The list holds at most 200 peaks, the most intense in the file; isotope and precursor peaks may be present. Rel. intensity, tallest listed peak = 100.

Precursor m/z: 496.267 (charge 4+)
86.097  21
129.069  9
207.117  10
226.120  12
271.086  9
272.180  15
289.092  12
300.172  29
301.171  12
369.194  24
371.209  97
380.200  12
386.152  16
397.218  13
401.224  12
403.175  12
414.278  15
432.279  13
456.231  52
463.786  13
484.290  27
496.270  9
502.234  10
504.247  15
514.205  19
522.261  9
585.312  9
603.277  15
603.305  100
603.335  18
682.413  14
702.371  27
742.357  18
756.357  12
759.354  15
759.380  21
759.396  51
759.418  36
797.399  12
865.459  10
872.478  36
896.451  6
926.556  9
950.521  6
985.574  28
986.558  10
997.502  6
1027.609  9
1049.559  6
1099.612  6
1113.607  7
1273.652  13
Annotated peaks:
369.194 → y3
456.231 → y4
603.305 → y5
702.371 → y6
759.396 → y7
380.200 → y7++
872.478 → y8
985.574 → y9
1113.607 → y10
1273.652 → y11
300.172 → b2
371.209 → b3
484.290 → b4
997.502 → b8
742.357 → y7-NH3
272.180 → a2
496.270 → prec++++
226.120 → PQ internal
386.152 → PQC(+57.02) internal
86.097 → imm L/I
Best match: LWALPQC(+57.02)QLLGVFSGHR (prob. 99%)
Calculated mass: 1981.0356 Da | Bonds covered: 12 of 16 | Measured neutral mass: 1981.039 Da

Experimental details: The sample material stems from Homo sapiens. Digestion: trypsin. MS used: TripleTOF 5600.